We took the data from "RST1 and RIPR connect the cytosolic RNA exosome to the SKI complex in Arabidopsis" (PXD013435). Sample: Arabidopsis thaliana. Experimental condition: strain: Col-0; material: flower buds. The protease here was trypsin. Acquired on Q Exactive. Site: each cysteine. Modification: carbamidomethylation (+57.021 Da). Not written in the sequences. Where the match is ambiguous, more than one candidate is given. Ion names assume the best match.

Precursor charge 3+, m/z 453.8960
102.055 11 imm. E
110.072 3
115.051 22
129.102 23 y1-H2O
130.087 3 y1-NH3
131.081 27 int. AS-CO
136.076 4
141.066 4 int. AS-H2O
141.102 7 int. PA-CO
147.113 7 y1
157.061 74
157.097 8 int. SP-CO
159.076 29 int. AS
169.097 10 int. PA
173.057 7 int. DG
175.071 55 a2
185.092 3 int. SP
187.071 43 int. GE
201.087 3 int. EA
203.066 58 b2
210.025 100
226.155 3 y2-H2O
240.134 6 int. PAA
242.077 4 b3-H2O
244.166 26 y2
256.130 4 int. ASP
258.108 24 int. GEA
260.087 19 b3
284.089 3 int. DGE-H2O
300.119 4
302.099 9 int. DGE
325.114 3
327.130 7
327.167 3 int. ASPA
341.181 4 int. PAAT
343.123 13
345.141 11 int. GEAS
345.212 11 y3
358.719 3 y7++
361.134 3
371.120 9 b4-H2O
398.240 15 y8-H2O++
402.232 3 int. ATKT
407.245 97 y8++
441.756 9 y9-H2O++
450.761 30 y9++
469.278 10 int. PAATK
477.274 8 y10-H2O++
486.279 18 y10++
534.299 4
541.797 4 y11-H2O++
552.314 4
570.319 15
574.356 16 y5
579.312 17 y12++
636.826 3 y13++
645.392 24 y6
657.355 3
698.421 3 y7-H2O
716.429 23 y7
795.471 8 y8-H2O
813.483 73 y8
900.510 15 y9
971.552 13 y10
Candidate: SDGEASPAATKTPK (prob. 99%)
PTMs: none | Error: -1.2 ppm | Share of listed intensity explained: 76% | Bond coverage: 12 of 13 | Measured neutral mass: 1358.666 Da